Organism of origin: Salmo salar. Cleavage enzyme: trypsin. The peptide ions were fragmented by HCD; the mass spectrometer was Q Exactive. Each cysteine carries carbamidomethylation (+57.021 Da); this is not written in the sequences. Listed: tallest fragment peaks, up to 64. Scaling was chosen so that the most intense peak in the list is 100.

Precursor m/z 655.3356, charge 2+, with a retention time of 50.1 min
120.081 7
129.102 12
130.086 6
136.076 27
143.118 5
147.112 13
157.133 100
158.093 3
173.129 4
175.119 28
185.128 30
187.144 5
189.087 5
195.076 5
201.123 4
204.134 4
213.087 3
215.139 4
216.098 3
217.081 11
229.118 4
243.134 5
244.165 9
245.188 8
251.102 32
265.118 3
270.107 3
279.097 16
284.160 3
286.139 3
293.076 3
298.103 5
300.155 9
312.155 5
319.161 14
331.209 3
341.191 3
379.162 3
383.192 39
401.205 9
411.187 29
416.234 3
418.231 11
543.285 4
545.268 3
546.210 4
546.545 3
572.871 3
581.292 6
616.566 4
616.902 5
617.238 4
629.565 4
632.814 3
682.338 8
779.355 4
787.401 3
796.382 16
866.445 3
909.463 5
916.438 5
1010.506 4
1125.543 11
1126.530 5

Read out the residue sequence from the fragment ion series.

In neutral form, the 2+ precursor at m/z 655.3356 has a mass of 1308.657 Da.

y series, C-terminal residue first, counted from water plus a proton (19.018):
y1 147.112: +128.094 = K
y3 319.161: +172.049 = tentatively D + G, order unknown
y4 418.231: +99.070 = V
y5 581.292: +163.061 = Y
y6 682.338: +101.046 = T
y7 796.382: +114.044 = N
y8 909.463: +113.081 = L/I
y9 1010.506: +101.043 = T
y10 1125.543: +115.037 = D
The whole peptide (MH+) lies 184.12 above the last y ion, matching tentatively A + L/I, order unknown

b series, N-terminal end first, starting from the mass of a proton (1.007):
b2 185.128: +184.121 = tentatively A + L/I, order unknown
b3 300.155: +115.027 = D
b4 401.205: +101.050 = T

Sequence with mass gaps: <gap 184.121>DTLNTYV<gap 172.049>K. L is written for L/I.

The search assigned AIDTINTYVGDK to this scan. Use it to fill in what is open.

AI weighs 184.121, for the gap of 184.121.
GD weighs 172.048, for the gap of 172.049.
The whole peptide comes to 1308.656 Da, against 1308.657 measured.

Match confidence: 0.99
Fragment annotation: y1 (147.112), y3 (319.161), y4 (418.231), y5 (581.292), y6 (682.338), y7 (796.382), y8 (909.463), y9 (1010.506), y10 (1125.543), b2 (185.128), b3 (300.155), b4 (401.205), y1-18 (129.102), y1-17 (130.086), y7-17 (779.355), b4-18 (383.192), a2 (157.133), internal TI-28 (187.144), internal DT-28 (189.087), internal ID-28 (201.123), internal TI (215.139), internal NT (216.098), internal DT (217.081), internal ID (229.118), internal TY (265.118), internal NTY (379.162), imm Y (136.076)